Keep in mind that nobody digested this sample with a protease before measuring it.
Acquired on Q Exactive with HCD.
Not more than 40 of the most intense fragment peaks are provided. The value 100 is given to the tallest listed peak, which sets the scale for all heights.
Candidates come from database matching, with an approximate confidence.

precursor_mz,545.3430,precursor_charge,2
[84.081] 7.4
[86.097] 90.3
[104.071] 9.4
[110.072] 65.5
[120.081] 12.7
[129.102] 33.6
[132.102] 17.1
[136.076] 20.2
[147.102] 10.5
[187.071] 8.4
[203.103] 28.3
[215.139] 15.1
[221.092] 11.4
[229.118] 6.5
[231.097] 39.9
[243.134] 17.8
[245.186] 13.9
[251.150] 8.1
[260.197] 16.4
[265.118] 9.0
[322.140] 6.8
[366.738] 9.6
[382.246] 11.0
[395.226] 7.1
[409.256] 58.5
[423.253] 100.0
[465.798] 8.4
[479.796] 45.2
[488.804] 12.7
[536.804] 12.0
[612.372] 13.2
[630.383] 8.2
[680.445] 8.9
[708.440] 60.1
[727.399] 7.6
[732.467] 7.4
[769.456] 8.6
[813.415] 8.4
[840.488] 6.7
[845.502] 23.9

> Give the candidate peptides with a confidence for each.
- LERLPVHLL [0.99]

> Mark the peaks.
132.10 y1, 245.19 y2, 382.25 y3, 488.80 y8²⁺, 243.13 b2, 708.44 b6, 845.50 b7, 423.25 b7²⁺, 479.80 b8²⁺, 215.14 a2, 680.45 a6, 251.15 internal HL, 86.10 L/I immonium, 110.07 H immonium

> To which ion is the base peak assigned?
The peak at m/z 423.253 is assigned to b7²⁺, which represents the first 7 residues (LERLPVH), charge 2+.

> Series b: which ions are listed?
b2, b6, b7 and b8.

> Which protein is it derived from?
T-cell activation Rho GTPase-activating protein (TAGAP, Q8N103), residues 146 to 154.

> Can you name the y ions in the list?
y1, y2, y3 and y8.